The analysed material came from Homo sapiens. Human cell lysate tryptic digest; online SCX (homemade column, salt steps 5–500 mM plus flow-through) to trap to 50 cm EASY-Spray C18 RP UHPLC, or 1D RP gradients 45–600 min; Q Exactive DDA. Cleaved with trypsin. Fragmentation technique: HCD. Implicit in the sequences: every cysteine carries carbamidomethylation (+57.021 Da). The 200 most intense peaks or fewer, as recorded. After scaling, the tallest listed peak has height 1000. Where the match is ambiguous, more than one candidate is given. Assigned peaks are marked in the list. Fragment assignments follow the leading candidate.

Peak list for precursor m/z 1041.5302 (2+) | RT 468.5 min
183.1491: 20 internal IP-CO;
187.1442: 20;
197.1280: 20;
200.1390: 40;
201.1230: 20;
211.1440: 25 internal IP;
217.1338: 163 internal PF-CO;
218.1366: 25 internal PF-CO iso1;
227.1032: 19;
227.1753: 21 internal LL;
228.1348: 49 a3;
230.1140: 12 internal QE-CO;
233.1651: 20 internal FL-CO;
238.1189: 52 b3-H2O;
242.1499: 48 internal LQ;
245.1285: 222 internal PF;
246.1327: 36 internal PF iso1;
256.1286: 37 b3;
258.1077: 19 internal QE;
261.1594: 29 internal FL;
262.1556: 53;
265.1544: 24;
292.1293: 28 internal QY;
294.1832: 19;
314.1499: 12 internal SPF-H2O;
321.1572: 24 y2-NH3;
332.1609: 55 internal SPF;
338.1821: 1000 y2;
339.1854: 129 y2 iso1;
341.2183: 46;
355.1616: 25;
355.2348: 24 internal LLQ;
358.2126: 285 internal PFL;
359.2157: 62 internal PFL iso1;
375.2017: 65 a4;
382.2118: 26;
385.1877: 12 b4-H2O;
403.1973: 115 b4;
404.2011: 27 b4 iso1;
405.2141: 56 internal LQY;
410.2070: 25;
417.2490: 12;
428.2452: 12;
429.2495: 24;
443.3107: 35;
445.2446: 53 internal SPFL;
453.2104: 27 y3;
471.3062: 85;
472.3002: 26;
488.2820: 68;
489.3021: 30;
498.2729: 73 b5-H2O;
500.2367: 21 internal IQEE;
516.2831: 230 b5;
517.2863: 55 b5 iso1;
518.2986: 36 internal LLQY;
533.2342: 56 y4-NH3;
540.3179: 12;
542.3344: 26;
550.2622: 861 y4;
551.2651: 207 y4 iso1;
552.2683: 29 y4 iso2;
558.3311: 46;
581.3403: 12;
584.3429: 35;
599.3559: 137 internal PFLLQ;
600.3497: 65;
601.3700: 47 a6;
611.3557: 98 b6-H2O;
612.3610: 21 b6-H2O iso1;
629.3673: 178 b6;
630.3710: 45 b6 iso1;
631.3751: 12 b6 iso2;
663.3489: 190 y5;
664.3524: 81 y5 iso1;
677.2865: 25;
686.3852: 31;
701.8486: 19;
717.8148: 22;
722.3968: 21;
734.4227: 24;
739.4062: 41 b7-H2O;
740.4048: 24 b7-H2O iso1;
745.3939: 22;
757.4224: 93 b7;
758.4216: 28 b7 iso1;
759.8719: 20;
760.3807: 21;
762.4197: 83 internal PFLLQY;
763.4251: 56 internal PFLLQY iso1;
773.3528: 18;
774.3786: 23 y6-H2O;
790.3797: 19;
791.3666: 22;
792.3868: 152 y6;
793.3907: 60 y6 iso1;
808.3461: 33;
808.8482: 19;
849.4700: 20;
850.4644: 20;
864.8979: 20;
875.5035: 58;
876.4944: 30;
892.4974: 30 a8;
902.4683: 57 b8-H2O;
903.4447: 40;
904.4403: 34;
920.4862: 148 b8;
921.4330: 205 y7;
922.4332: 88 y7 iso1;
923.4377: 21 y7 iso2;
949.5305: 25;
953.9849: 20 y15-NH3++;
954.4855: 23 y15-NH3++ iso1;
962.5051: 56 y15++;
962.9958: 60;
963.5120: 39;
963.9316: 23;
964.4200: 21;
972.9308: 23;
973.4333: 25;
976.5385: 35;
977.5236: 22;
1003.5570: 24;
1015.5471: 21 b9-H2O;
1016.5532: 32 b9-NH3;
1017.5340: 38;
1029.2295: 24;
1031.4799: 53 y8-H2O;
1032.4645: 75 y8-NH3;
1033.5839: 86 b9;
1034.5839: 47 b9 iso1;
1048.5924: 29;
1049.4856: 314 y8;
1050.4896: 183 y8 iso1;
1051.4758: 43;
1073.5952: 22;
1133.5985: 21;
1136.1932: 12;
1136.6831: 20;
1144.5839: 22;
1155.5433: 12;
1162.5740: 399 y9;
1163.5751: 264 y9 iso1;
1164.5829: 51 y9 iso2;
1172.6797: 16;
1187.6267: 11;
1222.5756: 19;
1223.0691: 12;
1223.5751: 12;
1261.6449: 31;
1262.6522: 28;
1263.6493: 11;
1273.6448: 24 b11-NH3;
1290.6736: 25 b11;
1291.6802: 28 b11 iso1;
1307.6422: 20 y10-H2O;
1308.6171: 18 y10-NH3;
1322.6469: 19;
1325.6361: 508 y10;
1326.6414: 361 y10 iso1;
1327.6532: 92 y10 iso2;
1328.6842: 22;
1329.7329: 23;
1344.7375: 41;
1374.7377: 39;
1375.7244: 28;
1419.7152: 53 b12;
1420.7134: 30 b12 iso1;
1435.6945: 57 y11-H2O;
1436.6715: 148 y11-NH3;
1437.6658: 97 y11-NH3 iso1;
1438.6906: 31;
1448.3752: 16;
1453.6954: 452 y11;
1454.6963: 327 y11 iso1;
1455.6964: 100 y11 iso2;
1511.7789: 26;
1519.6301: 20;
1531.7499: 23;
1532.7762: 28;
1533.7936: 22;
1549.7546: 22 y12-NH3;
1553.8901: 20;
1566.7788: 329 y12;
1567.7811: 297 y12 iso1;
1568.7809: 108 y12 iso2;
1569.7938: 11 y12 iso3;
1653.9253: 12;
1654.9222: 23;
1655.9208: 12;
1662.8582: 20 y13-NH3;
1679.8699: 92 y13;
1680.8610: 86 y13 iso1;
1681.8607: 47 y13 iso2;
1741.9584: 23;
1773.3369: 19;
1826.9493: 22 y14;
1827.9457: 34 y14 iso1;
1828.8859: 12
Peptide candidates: {"ASPFLLQYIQEEIPDYR": 0.75, "ASPFLLQYIQEEIPN(deam)YR": 0.10}